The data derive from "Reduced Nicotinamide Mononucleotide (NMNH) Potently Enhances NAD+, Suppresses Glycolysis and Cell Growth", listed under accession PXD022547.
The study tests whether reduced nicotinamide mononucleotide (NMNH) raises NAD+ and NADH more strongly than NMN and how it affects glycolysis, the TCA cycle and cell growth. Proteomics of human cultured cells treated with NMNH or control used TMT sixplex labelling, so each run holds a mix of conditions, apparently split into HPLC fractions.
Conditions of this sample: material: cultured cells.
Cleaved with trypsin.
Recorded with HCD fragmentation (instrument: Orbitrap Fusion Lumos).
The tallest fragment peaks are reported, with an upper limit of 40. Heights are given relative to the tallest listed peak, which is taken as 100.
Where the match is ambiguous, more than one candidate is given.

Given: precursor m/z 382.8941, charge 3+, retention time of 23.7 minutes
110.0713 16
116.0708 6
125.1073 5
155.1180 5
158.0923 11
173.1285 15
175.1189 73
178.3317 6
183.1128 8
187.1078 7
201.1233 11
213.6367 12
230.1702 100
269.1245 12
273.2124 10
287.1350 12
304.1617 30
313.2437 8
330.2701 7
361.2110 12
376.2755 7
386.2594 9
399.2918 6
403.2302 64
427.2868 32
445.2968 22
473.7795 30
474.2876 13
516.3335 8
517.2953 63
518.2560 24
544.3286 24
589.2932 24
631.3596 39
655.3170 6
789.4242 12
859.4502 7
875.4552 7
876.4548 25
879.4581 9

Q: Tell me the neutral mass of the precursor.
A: 1145.660 Da, from (m/z − 1.00728) × 3.

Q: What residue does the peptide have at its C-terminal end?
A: Arginine (R).

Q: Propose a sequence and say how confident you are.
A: LSK(tmt)ADVER
Posterior probability: 99%
Could also be: none in contention

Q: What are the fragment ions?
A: 158.0923 y1-NH3 | 173.1285 a2 | 175.1189 y1 | 183.1128 b2-H2O | 201.1233 b2 | 230.1702 tag ion | 287.1350 y2-NH3 | 304.1617 y2 | 403.2302 y3 | 427.2868 int. SK(tmt)-H2O | 445.2968 int. SK(tmt) | 473.7795 y6 2+ | 516.3335 int. SK(tmt)A | 517.2953 y7 2+ | 518.2560 y4 | 544.3286 int. K(tmt)AD | 589.2932 y5 | 631.3596 int. SK(tmt)AD

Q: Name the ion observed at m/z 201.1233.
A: The ion at m/z 201.1233 is b2, corresponding to the first 2 residues (LS), charge 1+.

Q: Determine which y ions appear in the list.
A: y1, y2, y3, y4, y5, y6 and y7.

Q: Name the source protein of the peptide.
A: 26S proteasome non-ATPase regulatory subunit 11 (PSMD11, O00231), residues 356 to 363.

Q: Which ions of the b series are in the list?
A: b2.